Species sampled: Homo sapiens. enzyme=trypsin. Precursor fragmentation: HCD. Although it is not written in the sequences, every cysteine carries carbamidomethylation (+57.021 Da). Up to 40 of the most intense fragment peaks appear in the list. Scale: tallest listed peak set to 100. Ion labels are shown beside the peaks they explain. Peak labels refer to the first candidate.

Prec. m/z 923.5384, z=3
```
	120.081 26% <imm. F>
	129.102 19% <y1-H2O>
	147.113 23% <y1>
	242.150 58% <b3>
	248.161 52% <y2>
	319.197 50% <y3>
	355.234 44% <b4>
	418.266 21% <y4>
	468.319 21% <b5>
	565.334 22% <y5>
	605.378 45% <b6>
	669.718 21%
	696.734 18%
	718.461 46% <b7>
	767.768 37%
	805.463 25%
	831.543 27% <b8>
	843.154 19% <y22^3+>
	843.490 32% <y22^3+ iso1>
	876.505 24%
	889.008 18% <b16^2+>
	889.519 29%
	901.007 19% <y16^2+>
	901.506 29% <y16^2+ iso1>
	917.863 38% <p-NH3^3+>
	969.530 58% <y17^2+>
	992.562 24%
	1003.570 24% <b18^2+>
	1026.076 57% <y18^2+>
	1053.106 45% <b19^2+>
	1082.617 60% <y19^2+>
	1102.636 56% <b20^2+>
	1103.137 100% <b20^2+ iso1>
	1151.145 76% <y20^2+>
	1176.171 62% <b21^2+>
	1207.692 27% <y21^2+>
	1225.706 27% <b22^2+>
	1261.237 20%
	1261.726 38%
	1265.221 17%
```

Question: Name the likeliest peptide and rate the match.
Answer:
  AAVLLHLLHNVVRPQDQTVVFVATK 0.99